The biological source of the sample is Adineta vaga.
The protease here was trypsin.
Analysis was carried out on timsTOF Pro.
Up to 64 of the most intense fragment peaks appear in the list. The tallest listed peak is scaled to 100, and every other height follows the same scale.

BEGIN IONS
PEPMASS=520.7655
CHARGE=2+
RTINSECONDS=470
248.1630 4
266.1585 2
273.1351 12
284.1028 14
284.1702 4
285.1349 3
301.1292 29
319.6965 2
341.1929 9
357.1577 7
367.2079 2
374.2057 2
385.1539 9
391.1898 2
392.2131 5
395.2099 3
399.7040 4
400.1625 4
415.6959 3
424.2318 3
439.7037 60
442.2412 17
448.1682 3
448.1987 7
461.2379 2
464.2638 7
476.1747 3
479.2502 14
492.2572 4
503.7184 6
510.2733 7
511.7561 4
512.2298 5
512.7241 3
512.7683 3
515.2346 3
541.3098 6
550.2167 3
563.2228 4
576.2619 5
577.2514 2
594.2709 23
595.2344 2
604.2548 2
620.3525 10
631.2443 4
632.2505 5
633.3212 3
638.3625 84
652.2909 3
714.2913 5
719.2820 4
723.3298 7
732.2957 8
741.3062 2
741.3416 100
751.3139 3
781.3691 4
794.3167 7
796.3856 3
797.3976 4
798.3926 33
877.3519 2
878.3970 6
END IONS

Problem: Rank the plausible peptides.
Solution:
1. ELC(cam)PVTGHK | 0.99

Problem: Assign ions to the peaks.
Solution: y2 284.1702; y3 341.1929; int. C(cam)PV 357.1577; b3-H2O 385.1539; y7-NH3^2 391.1898; y7^2 399.7040; y4-H2O 424.2318; y4 442.2412; int. PVTGH 492.2572; prec-H2O^2 511.7561; y5 541.3098; y6-H2O 620.3525; y6 638.3625; y7-NH3 781.3691; y7 798.3926

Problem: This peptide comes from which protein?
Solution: SHSP domain-containing protein (EDS130_LOCUS25414, A0A814W8Z4, Adineta ricciae), residues 65 to 73 (other genes whose proteins hold it: 9).

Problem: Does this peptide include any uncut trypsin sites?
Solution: Zero.

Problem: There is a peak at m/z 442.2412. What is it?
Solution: The ion y4 accounts for m/z 442.2412: the last 4 residues (TGHK), charge 1+.

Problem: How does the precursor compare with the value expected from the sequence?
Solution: With a calculated m/z of 520.7633, the error comes to +4.2 ppm.